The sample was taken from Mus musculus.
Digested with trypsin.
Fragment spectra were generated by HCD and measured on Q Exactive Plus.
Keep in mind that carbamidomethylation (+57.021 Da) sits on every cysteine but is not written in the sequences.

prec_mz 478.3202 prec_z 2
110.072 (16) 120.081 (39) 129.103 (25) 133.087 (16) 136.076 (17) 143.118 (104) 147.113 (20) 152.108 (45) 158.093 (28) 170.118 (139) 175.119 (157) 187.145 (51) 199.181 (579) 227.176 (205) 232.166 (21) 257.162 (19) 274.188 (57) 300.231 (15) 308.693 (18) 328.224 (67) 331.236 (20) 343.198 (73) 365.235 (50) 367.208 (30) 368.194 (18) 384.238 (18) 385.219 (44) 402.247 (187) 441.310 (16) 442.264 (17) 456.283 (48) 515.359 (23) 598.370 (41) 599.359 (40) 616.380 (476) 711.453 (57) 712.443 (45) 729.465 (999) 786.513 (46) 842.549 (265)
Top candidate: LLLK[+86.0368]QVR (0.90)
Molecular formula: C44H82N12O11; Precursor error: +3.4 ppm; From protein: Myosin-10 (Myh10, Q61879); Residues: 1593-1599; Precursor neutral mass: 954.626 Da; Residues whose order the peaks leave open: none
Identified fragments: 175.119 (y1), 274.188 (y2), 402.247 (y3), 616.380 (y4), 308.693 (y4 2+), 729.465 (y5), 365.235 (y5 2+), 842.549 (y6), 227.176 (b2), 158.093 (y1-NH3), 257.162 (y2-NH3), 384.238 (y3-H2O), 385.219 (y3-NH3), 598.370 (y4-H2O), 599.359 (y4-NH3), 712.443 (y5-NH3), 199.181 (a2), 300.231 (int. LK[+86.0368]-CO), 328.224 (int. LK[+86.0368]), 343.198 (int. K[+86.0368]Q), 441.310 (int. LLK[+86.0368]), 442.264 (int. K[+86.0368]QV), 456.283 (int. LK[+86.0368]Q)